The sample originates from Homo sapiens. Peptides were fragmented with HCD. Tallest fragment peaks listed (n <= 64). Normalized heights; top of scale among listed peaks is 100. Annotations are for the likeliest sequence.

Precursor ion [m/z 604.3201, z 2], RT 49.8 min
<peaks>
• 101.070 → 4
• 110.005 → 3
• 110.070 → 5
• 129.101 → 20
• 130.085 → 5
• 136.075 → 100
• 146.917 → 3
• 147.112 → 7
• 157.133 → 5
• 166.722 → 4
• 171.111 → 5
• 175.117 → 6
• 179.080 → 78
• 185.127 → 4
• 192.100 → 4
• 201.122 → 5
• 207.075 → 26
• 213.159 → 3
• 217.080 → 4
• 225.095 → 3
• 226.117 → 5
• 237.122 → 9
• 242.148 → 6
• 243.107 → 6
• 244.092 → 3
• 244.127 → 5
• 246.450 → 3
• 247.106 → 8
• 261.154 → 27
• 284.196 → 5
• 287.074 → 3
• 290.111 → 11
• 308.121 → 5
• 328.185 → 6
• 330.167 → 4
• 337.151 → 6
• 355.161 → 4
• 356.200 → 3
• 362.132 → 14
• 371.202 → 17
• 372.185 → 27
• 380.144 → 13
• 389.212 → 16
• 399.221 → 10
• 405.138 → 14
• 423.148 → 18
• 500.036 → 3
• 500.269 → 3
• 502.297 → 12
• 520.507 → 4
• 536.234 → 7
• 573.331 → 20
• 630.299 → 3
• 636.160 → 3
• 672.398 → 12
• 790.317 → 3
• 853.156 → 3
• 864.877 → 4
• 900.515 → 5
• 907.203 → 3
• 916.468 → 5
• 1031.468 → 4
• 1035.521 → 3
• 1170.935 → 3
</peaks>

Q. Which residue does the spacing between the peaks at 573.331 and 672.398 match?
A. Peak-to-peak difference 99.067; matches valine (V), residue mass 99.068.

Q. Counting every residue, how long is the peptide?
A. 10 amino acid residues.

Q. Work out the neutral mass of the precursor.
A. 1206.626 Da, which is the difference m/z − 1.00728 multiplied by 2.

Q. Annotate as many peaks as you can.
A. 147.112 is y1 | 261.154 is y2 | 389.212 is y3 | 502.297 is y4 | 573.331 is y5 | 672.398 is y6 | 900.515 is y8 | 207.075 is b1 | 308.121 is b2 | 423.148 is b3 | 536.234 is b4 | 129.101 is y1-H2O | 130.085 is y1-NH3 | 244.127 is y2-NH3 | 371.202 is y3-H2O | 372.185 is y3-NH3 | 290.111 is b2-H2O | 405.138 is b3-H2O | 179.080 is a1 | 157.133 is int. AI-CO | 171.111 is int. VA | 185.127 is int. AI | 213.159 is int. LV | 217.080 is int. TD | 242.148 is int. IQ | 243.107 is int. QN | 284.196 is int. LVA | 328.185 is int. DLV | 399.221 is int. DLVA | 101.070 is immonium Q | 136.075 is immonium Y

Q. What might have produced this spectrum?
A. (carb)-YTDLVAIQNK, probability 0.99

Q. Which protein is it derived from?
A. L-selectin (SELL, P14151), residues 61 to 70; number of other genes with the same peptide: 1.

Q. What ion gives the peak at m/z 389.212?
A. mz=389.212; ion=y3; description=the last 3 residues (QNK), charge 1+